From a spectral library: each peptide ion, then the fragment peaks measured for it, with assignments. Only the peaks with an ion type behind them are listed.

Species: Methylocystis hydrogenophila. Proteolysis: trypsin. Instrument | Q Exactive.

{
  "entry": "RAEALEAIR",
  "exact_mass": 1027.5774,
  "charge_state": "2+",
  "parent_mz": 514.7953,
  "data": [[84.045,57,"Imm-E-H2O"],[86.097,1000,"Imm-L/I"],[102.056,99,"Imm-E"],[112.088,96,"Imm-R-NH3"],[157.108,118,"y1-H2O"],[158.093,122,"y1-NH3"],[175.119,820,"y1"],[271.177,32,"y2-NH3"],[357.188,82,"b3"],[359.238,188,"y3"],[505.791,93,"parent-H2O++"],[506.283,905,"parent-NH3++"],[541.310,57,"b5"],[670.350,254,"b6"],[672.405,104,"y6"],[741.389,307,"b7"],[801.446,62,"y7"],[826.480,120,"a8"],[854.479,168,"b8"],[872.483,179,"y8"]]
}
Reliability: confident, 99%

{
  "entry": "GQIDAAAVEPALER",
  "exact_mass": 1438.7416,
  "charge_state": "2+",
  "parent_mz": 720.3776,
  "data": [[101.071,50,"Imm-Q"],[143.082,30,"internal AA"],[143.118,65,"internal AV-CO"],[158.093,37,"a2"],[169.061,250,"b2-NH3"],[171.113,48,"internal AV"],[175.119,159,"y1"],[186.087,1000,"b2"],[187.072,63,"internal DA"],[229.117,76,"internal ID"],[258.108,80,"internal DAA"],[299.171,96,"b3"],[300.155,109,"internal IDA"],[304.162,31,"y2"],[329.146,78,"internal DAAA"],[357.176,35,"internal QID"],[371.193,59,"internal IDAA"],[397.171,54,"b4-NH3"],[414.196,51,"b4"],[428.213,53,"internal QIDA"],[467.224,32,"b5-H2O"],[485.236,79,"b5"],[539.243,39,"b6-NH3"],[556.273,71,"b6"],[568.310,48,"y5-NH3"],[585.335,558,"y5"],[627.308,60,"b7"],[714.378,452,"y6"],[813.446,615,"y7"],[884.483,821,"y8"],[955.521,656,"y9"],[1026.557,331,"y10"],[1141.585,625,"y11"],[1254.669,213,"y12"]]
}
Reliability: confident, 99%